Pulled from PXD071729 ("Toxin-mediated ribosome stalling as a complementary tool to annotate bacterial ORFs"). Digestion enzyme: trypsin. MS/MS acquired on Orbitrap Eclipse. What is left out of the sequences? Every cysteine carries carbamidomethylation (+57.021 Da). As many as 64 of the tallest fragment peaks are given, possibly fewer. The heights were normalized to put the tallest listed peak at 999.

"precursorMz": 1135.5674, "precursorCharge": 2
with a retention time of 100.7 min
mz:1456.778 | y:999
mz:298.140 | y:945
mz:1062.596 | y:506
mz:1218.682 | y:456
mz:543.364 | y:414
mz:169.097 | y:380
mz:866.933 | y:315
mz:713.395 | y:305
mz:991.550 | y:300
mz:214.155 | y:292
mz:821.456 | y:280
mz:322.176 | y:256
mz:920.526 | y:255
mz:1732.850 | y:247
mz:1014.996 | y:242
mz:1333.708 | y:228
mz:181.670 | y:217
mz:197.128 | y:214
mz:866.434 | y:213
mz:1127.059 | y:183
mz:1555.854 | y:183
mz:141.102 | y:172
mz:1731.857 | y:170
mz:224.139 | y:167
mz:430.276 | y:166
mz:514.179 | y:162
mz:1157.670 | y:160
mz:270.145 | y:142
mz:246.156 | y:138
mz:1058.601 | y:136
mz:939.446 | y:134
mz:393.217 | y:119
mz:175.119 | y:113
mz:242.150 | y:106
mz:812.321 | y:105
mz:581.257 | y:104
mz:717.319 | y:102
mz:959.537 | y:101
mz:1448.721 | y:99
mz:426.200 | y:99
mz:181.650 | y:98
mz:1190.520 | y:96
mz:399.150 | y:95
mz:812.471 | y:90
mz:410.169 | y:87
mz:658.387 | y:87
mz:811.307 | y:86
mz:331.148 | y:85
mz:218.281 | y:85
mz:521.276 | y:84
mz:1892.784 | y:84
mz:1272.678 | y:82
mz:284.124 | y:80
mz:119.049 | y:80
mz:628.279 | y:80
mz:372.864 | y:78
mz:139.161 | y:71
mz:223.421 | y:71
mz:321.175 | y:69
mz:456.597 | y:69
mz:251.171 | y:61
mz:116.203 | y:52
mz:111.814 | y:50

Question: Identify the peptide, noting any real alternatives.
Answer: QLPAEPADDDGVAAVYDIAIAR [secure, 99%]

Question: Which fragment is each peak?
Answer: y1 175.119; y2 246.156; y4 430.276; y5 543.364; y6 658.387; y7 821.456; y8 920.526; y9 991.550; y10 1062.596; y12 1218.682; y13 1333.708; y14 1448.721; y17 1731.857; y17++ 866.434; y20++ 1014.996; b2 242.150; b2-H2O 224.139; b3-NH3 322.176; b4-NH3 393.217; b5-H2O 521.276; b12-H2O 1190.520; a2 214.155; precursor-NH3++ 1127.059; internal PA-CO 141.102; internal PA 169.097; internal PAD 284.124; internal PAE 298.140; internal PADD 399.150; internal PADDD 514.179; internal PAEPAD 581.257; y17++ iso1 866.933; y17 iso1 1732.850

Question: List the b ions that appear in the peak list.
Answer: b2.

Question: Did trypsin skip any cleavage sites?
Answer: No site was missed.

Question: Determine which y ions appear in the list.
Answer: y1, y2, y4, y5, y6, y7, y8, y9, y10, y12, y13, y14, y17 and y20.

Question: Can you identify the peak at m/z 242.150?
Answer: The annotation at m/z 242.150 is b2, which stands for the first 2 residues (QL), charge 1+.